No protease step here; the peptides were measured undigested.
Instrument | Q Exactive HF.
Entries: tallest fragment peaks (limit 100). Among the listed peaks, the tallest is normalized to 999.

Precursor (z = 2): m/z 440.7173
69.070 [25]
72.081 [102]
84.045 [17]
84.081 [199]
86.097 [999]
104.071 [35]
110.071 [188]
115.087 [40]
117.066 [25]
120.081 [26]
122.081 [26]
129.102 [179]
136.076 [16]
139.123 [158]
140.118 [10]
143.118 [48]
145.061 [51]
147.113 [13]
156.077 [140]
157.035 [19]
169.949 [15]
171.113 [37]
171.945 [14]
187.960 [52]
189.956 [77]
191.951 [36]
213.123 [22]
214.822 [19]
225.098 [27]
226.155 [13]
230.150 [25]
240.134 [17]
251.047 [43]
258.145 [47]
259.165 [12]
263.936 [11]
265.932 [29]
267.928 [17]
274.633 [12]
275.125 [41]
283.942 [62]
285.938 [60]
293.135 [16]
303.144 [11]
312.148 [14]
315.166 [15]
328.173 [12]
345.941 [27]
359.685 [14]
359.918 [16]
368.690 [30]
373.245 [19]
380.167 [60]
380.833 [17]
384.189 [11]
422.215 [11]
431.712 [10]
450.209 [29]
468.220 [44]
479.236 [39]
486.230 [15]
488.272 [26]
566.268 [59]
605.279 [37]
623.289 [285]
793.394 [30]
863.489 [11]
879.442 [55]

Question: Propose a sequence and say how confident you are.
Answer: SGIGSVSHH, 0.99

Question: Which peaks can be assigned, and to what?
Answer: 72.081 = immonium V, 86.097 = immonium L/I, 110.071 = immonium H, 117.066 = a2, 143.118 = internal-GI-28, 145.061 = b2, 156.077 = y1, 171.113 = internal-GI, 225.098 = internal-SH, 230.150 = a3, 240.134 = b3-18, 258.145 = b3, 274.633 = y5-18(2+), 275.125 = y2-18, 293.135 = y2, 303.144 = y6-18(2+), 312.148 = y6(2+), 315.166 = b4, 359.685 = y7-18(2+), 368.690 = y7(2+), 380.167 = y3, 384.189 = b5-18, 431.712 = p-18(2+), 479.236 = y4, 566.268 = y5, 605.279 = y6-18, 623.289 = y6, 793.394 = y8

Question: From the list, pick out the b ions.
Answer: b2, b3 and b4.

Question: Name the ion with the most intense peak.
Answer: At m/z 86.097: immonium L/I, corresponding to the immonium ion of leucine or isoleucine.

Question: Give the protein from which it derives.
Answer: Stalled ribosome sensor GCN1 (GCN1, Q92616, Homo sapiens), residues 364 to 372.

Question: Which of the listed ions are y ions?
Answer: y1, y2, y3, y4, y5, y6, y7 and y8.